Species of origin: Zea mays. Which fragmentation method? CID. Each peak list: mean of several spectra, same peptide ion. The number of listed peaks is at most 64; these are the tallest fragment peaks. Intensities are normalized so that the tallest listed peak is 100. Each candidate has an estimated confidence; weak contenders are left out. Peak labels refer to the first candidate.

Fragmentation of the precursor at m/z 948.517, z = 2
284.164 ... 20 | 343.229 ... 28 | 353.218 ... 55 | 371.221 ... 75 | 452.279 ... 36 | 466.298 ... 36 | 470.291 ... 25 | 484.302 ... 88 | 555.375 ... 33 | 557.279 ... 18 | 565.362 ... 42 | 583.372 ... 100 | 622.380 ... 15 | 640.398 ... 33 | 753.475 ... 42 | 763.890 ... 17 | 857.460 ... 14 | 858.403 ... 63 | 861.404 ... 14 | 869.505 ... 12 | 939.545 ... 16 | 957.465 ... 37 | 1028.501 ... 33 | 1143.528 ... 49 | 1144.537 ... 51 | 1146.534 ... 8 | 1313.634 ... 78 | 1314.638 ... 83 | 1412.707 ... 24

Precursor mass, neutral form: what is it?
It comes to 1895.019 Da, via (m/z − 1.00728) × 2.

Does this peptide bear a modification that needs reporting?
The answer is no.

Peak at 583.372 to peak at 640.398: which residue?
The residue matching the gap of 57.026 is glycine (G), residue mass 57.021.

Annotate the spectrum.
mz,ion
284.164,y2
343.229,a4
353.218,b4-H2O
371.221,b4
466.298,b5-H2O
484.302,b5
555.375,a6
557.279,y5
565.362,b6-H2O
583.372,b6
622.380,b7-H2O
640.398,b7
753.475,b8
858.403,y8
939.545,b10
957.465,y9
1028.501,y10
1143.528,y11
1144.537,y11 isotope
1313.634,y13
1314.638,y13 isotope
1412.707,y14

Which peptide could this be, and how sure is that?
- AISVLVGIDAVSVDMAAHK [firm, 99%]

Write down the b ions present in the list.
b4, b5, b6, b7, b8 and b10.

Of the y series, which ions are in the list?
y2, y5, y8, y9, y10, y11, y13 and y14.

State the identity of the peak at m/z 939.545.
At m/z 939.545 the ion is b10, which denotes the first 10 residues (AISVLVGIDA), charge 1+.